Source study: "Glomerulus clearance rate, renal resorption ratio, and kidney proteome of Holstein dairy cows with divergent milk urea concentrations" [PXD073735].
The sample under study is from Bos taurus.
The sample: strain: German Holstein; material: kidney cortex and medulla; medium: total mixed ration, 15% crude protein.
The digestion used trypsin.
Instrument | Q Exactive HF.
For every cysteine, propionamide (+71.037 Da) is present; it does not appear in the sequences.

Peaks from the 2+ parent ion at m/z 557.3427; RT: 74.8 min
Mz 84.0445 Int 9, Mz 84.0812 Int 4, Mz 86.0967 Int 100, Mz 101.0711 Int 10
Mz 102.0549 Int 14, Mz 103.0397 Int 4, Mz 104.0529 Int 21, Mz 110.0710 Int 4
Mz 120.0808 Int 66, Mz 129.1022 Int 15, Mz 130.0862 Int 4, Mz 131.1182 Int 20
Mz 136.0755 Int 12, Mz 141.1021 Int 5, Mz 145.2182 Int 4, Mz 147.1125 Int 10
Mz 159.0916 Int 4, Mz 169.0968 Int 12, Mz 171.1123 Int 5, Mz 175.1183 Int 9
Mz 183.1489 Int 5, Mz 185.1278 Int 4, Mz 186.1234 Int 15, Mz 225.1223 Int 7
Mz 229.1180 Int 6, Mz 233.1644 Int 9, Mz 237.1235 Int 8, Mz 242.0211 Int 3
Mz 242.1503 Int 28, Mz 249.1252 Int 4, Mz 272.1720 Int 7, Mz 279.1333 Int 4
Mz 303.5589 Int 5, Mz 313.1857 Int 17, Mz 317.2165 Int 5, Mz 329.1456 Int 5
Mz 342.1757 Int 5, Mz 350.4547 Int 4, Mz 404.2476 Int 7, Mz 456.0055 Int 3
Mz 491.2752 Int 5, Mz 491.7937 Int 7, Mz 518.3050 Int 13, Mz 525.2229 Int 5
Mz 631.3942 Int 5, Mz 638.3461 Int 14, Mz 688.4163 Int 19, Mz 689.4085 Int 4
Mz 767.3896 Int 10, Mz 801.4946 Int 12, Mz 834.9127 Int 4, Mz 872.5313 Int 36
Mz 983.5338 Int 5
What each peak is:
84.0445 immonium Q-NH3
86.0967 immonium L/I
101.0711 immonium Q
120.0808 immonium F
171.1123 int LG
175.1183 y1
185.1278 int AL
225.1223 b2-NH3
242.1503 b2
313.1857 b3
518.3050 y4
631.3942 y5
688.4163 y6
801.4946 y7
872.5313 y8
Likeliest peptide: LQALGLPFVR - almost certain
Modifications: none
Formula: C53H88N14O12
Mass error: +0.2 ppm
Matched intensity: 55%
Bond coverage: 6 of 9
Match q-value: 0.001
Protein match: 2-(3-amino-3-carboxypropyl)histidine synthase subunit 1 (DPH1, Q3SYT1)
Neutral mass: 1112.671 Da
Order taken from the database: L1-Q2, P7-V9
Likely interfering peptide: NVQAEEMVEFSSGLK, charge 3, m/z 556.60; its peaks: y1 147.1125, y3 317.2165, b3 342.1757, y4 404.2476, y6 638.3461, y7 767.3896